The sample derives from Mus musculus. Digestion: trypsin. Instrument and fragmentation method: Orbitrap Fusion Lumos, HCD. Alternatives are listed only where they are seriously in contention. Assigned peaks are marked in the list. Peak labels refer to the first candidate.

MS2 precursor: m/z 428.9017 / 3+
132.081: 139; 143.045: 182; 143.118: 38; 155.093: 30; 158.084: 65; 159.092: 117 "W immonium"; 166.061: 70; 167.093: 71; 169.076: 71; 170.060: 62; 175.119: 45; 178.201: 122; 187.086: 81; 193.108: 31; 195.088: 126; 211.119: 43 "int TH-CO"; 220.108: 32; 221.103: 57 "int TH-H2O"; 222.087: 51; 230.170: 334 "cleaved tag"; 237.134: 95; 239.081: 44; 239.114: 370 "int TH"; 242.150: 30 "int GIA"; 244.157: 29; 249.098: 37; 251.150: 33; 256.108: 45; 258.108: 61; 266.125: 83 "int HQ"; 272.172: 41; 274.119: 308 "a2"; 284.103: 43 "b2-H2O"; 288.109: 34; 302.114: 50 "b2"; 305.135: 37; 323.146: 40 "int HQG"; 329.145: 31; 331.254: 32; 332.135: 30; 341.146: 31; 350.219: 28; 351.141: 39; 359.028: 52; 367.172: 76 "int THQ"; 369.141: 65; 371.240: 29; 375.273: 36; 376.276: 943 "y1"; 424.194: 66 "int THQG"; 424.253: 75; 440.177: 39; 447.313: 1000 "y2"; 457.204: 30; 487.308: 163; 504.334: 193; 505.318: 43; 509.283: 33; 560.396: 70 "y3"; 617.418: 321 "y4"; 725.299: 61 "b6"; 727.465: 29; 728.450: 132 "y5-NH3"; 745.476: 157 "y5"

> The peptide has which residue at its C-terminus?
That is lysine (K).

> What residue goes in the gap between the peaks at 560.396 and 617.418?
The interval measures 57.022 and matches glycine (G), residue mass 57.021.

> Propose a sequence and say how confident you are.
1. DWTHQGIAK[+229.1629]	very high, 99%

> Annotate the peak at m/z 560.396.
m/z: 560.396 | Ion: y3 | Description: the last 3 residues (IAK), charge 1+

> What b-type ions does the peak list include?
b2 and b6.